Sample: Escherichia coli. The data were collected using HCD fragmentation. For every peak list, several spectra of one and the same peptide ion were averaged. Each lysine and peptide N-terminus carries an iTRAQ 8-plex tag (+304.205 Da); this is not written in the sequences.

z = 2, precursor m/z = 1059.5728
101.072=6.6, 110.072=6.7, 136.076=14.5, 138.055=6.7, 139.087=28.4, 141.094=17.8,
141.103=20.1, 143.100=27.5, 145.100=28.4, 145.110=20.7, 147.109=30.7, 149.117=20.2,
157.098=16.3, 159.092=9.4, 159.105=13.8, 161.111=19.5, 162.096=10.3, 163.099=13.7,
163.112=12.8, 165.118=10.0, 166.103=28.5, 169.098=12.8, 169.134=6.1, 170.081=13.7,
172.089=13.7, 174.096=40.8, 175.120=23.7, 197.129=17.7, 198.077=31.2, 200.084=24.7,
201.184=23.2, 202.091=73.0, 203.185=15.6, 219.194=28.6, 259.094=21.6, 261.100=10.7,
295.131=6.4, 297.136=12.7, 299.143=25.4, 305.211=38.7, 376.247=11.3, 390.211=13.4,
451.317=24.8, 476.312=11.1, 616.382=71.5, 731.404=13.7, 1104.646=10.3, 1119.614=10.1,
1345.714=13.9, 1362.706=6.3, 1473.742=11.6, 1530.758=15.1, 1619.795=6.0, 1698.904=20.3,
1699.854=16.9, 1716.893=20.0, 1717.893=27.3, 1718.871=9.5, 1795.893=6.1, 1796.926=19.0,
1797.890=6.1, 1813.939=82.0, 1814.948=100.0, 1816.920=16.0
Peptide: PPAGEEEFLLDLLTNR (0.99)
Modifications: only the fixed ones
Identified fragments: [(175.120, "y1"), (305.211, "tag ion"), (390.211, "y3"), (616.382, "y5"), (731.404, "y6"), (1104.646, "y9"), (1345.714, "y11-NH3"), (1362.706, "y11"), (1473.742, "y12-H2O"), (1530.758, "y13-H2O"), (1698.904, "y15-H2O"), (1699.854, "y15-NH3"), (1716.893, "y15"), (1717.893, "y15 isotope"), (1718.871, "y15 2nd isotope")]